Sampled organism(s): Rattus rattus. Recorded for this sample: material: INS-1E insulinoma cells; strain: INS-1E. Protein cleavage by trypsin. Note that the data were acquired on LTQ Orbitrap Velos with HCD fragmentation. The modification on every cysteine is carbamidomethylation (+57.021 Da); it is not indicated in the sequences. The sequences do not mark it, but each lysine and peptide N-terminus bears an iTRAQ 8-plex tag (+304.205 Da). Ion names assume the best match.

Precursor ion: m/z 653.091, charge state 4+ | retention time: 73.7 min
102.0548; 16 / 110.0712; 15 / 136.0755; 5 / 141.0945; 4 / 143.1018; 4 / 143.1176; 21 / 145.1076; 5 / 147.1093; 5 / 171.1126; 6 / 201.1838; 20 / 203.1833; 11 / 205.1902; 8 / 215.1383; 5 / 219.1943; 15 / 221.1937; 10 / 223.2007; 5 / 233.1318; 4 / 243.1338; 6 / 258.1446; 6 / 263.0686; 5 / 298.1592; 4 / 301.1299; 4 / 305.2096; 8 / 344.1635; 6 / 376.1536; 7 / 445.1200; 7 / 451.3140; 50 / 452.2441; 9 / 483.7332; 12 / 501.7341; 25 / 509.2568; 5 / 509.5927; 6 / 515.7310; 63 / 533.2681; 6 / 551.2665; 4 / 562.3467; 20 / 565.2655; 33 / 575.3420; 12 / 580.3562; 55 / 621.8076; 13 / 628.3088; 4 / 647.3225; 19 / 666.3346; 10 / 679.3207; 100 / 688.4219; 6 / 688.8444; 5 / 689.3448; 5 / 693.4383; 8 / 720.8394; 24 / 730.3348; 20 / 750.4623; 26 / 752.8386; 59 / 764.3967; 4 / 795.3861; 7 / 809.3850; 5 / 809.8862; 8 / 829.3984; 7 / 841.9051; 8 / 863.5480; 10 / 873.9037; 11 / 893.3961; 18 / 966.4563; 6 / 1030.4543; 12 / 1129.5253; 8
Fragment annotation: 451.3140 [y1], 580.3562 [y2], 693.4383 [y3], 750.4623 [y4], 863.5480 [y5], 452.2441 [b1], 730.3348 [b3], 893.3961 [b4], 1030.4543 [b5], 515.7310 [b5(2+)], 1129.5253 [b6], 565.2655 [b6(2+)], 621.8076 [b7(2+)], 679.3207 [b8(2+)], 752.8386 [b9(2+)], 809.3850 [b10(2+)], 873.9037 [b11(2+)], 562.3467 [y2-18], 666.3346 [b3-64], 829.3984 [b4-64], 966.4563 [b5-64], 143.1176 [LG-28 internal], 171.1126 [LG internal], 215.1383 [IE-28 internal], 243.1338 [IE internal], 263.0686 [DM[Oxidation] internal], 301.1299 [YH internal], 376.1536 [LDM[Oxidation] internal], 102.0548 [immonium E], 110.0712 [immonium H], 136.0755 [immonium Y], 305.2096 [intact tag], 809.8862 [b10(2+)+i]
Putative peptide: M[Oxidation]YDYHVLDM[Oxidation]IELGIEK, 99%
Modified residues: oxidation on M1 and oxidation on M9
Backbone bonds with an ion: 14 of 15
Order not shown by the fragments: Y2-D3